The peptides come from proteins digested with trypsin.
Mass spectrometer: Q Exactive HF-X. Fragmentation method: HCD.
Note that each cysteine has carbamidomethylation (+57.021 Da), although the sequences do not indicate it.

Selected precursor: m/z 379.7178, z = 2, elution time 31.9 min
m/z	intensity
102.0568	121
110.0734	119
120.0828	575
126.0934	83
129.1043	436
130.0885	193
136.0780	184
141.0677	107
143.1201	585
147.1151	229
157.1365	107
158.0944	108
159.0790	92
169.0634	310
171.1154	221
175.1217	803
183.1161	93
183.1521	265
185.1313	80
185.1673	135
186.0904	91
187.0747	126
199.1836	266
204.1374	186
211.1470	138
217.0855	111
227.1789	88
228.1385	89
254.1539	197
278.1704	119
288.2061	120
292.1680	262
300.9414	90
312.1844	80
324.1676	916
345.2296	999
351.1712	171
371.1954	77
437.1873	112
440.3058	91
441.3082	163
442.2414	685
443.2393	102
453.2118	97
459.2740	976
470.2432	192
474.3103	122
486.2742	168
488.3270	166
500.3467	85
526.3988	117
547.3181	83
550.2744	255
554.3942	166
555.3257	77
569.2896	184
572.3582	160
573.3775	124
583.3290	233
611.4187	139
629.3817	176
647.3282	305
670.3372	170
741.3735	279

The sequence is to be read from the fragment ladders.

The precursor is at m/z 379.7178, its charge is 2+, and its neutral mass is 757.421 Da.

The y series is read from the C-terminus and starts from water plus a proton (19.018):
y1 175.1217: +156.1039 = R
y2 288.2061: +113.0844 = L/I
y3 345.2296: +57.0235 = G
y4 459.2740: +114.0444 = N
y5 572.3582: +113.0842 = L/I
y6 629.3817: +57.0235 = G
Remaining mass between the last y ion and MH+: 129.05 = E

The peptide that matches is EGLNGIR, with a calculated mass of 757.408 Da. Telling L from I takes more than these masses.

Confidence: 99%
Ions assigned:
ion	m/z
a(1)+	102.0568
y(1)-NH3+	158.0944
a(2)+	159.0790
b(2)-H2O+	169.0634
y(1)+	175.1217
b(2)+	187.0747
y(5)-NH3++	278.1704
y(2)+	288.2061
y(3)+	345.2296
b(5)-H2O+	453.2118
y(4)+	459.2740
y(5)+	572.3582
y(6)+	629.3817